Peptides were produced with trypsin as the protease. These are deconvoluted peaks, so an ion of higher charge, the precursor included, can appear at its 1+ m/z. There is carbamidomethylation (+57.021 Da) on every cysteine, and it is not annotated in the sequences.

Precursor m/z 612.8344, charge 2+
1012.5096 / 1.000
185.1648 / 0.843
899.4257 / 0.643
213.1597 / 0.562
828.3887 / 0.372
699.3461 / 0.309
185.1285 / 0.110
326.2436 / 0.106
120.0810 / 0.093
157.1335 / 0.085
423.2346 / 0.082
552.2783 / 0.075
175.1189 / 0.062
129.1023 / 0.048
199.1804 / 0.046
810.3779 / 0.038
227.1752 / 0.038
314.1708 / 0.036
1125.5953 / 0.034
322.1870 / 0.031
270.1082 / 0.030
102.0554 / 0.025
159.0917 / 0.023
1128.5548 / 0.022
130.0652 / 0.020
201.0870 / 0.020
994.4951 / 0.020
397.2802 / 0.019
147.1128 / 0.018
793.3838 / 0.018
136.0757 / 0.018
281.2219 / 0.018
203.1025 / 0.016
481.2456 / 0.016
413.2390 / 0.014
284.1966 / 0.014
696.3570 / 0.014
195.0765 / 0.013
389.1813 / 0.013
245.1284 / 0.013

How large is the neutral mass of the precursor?
1223.654 Da, where the mass equals 2 times (m/z − 1.00728).

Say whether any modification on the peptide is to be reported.
None.

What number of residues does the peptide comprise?
10 residues.

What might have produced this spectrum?
VILAEFETFR
Assignment confidence: 0.99

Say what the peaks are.
175.12 y1+, 322.19 y2+, 423.23 y3+, 552.28 y4+, 699.35 y5+, 828.39 y6+, 899.43 y7+, 1012.51 y8+, 1125.60 y9+, 213.16 b2+, 326.24 b3+, 397.28 b4+, 810.38 y6-H2O+, 994.50 y8-H2O+, 185.16 a2+, 157.13 int(LA-CO), 185.13 int(LA), 199.18 int(IL-CO), 201.09 int(AE), 227.18 int(IL), 314.17 int(LAE), 102.06 imm E, 120.08 imm F